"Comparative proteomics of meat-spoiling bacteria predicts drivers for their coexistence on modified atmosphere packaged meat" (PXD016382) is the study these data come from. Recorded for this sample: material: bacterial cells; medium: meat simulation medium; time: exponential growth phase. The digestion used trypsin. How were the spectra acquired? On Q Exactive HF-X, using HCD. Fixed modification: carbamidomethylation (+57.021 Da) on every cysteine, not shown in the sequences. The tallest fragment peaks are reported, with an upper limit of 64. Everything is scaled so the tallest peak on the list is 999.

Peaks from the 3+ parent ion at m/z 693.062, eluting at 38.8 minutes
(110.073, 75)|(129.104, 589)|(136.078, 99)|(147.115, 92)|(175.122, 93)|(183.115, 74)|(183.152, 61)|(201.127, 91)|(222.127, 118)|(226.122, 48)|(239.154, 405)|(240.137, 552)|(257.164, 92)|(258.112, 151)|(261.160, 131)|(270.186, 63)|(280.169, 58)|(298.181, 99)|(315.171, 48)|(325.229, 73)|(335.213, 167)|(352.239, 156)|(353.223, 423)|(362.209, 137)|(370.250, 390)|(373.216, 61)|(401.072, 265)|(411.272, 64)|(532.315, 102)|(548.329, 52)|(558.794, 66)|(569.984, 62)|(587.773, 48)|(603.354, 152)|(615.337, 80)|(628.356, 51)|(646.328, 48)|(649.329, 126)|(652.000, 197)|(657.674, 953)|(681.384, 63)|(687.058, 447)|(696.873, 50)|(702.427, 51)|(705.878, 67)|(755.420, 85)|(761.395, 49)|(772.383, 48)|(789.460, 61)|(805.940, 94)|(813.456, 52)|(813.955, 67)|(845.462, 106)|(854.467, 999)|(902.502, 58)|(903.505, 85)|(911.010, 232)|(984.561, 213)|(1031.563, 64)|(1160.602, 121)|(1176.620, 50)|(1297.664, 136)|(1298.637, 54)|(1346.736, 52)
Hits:
* QKIPTVIHEQNSVAGLTNK (confidence 99%)
Chemical formula: C90H153N27O29 | Calculated monoisotopic mass: 2076.1328 Da | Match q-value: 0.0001 | Protein match: UDP-N-acetylglucosamine--N-acetylmuramyl-(pentapeptide) pyrophosphoryl-undecaprenol N-acetylglucosamine transferase (murG, A0A1D2JR26) | Residues: 114-132 | Organism: Brochothrix thermosphacta | Stretches of unproven order: Q1-K2, G15-L16
Interpreted peaks:
(110.073, 75) "H immonium"|(129.104, 589) "y1-18"|(136.078, 99) "none"|(147.115, 92) "y1"|(175.122, 93) "none"|(183.115, 74) "int TV-18"|(183.152, 61) "none"|(201.127, 91) "int TV"|(222.127, 118) "none"|(226.122, 48) "none"|(239.154, 405) "b2-18"|(240.137, 552) "b2-17"|(257.164, 92) "b2"|(258.112, 151) "int EQ"|(261.160, 131) "y2"|(270.186, 63) "none"|(280.169, 58) "int PTV-18"|(298.181, 99) "int PTV"|(315.171, 48) "int SVAG"|(325.229, 73) "none"|(335.213, 167) "none"|(352.239, 156) "b3-18"|(353.223, 423) "b3-17"|(362.209, 137) "y3"|(370.250, 390) "b3"|(373.216, 61) "none"|(401.072, 265) "none"|(411.272, 64) "none"|(532.315, 102) "y5"|(548.329, 52) "int PTVIH"|(558.794, 66) "none"|(569.984, 62) "y16^3"|(587.773, 48) "none"|(603.354, 152) "y6"|(615.337, 80) "none"|(628.356, 51) "none"|(646.328, 48) "none"|(649.329, 126) "y12^2"|(652.000, 197) "none"|(657.674, 953) "none"|(681.384, 63) "none"|(687.058, 447) "precursor-18^3"|(696.873, 50) "y13-18^2"|(702.427, 51) "y7"|(705.878, 67) "y13^2"|(755.420, 85) "y14^2"|(761.395, 49) "none"|(772.383, 48) "none"|(789.460, 61) "y8"|(805.940, 94) "y15^2"|(813.456, 52) "none"|(813.955, 67) "none"|(845.462, 106) "y16-18^2"|(854.467, 999) "y16^2"|(902.502, 58) "y17-17^2"|(903.505, 85) "y9"|(911.010, 232) "y17^2"|(984.561, 213) "none"|(1031.563, 64) "y10"|(1160.602, 121) "y11"|(1176.620, 50) "none"|(1297.664, 136) "y12"|(1298.637, 54) "none"|(1346.736, 52) "none"